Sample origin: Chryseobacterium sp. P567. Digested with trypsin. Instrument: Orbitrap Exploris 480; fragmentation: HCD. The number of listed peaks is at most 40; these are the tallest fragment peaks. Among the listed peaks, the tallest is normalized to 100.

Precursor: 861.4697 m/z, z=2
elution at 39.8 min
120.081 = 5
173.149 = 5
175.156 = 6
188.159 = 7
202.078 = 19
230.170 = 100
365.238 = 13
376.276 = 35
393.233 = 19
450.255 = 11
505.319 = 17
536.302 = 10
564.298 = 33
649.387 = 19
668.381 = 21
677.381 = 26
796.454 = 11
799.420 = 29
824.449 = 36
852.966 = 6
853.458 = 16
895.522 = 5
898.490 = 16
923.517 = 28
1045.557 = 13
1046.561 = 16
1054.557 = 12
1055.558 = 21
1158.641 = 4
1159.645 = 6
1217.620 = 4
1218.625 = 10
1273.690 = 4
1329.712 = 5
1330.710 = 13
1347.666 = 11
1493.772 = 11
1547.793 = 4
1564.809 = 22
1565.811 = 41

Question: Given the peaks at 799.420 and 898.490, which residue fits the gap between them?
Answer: Taking the difference yields 99.070, in agreement with valine (V), residue mass 99.068.

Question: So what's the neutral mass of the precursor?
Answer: It is 1720.925 Da, since (m/z − 1.00728) × 2 gives that value.

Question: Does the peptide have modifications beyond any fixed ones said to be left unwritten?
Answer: Yes, it has a TMT 6/10/11-plex tag on the N-terminus and a TMT 6/10/11-plex tag on K10.

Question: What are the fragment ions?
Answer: 376.276 [y1] | 505.319 [y2] | 668.381 [y3] | 799.420 [y4] | 898.490 [y5] | 1045.557 [y6] | 1158.641 [y7] | 1329.712 [y9] | 393.233 [b1] | 450.255 [b2] | 564.298 [b3] | 677.381 [b4] | 824.449 [b5] | 923.517 [b6] | 1054.557 [b7] | 1217.620 [b8] | 365.238 [a1] | 536.302 [a3] | 649.387 [a4] | 796.454 [a5] | 895.522 [a6] | 120.081 [immonium F] | 230.170 [cleaved tag] | 1046.561 [y6 M+1] | 1159.645 [y7 M+1]

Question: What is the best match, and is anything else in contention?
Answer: [+229.1629]-YGNLFVMYEK[+229.1629] - 99%

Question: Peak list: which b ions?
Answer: b1, b2, b3, b4, b5, b6, b7 and b8.

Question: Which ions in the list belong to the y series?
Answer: y1, y2, y3, y4, y5, y6, y7 and y9.